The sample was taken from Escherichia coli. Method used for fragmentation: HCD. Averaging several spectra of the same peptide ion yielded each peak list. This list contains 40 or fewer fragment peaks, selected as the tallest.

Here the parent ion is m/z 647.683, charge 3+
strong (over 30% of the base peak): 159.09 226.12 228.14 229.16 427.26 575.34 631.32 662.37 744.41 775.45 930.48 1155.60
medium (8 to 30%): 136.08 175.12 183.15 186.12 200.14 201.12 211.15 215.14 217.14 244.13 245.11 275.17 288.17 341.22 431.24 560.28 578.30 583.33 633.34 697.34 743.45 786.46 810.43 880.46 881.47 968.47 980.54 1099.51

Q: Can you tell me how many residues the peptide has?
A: It contains 17 residues.

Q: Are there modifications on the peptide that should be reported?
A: No.

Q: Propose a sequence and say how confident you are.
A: VQLLGQFPQWLAENAAR
Match probability: 99%

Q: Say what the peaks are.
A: 631.32 is y6+, 744.41 is y7+, 159.09 is imm(W), 930.48 is y8+, 228.14 is b2+, 226.12 is internal PQ, 1155.60 is y10+, 560.28 is y5+, 175.12 is y1+, 341.22 is b3+, 200.14 is a2+, 431.24 is y4+, 786.46 is b7+, 578.30 is y10++

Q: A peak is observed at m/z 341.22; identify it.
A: m/z 341.22 is b3+: the first 3 residues (VQL), charge 1+.

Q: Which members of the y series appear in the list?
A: y1, y4, y5, y6, y7, y8 and y10.

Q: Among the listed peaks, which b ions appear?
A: b2, b3 and b7.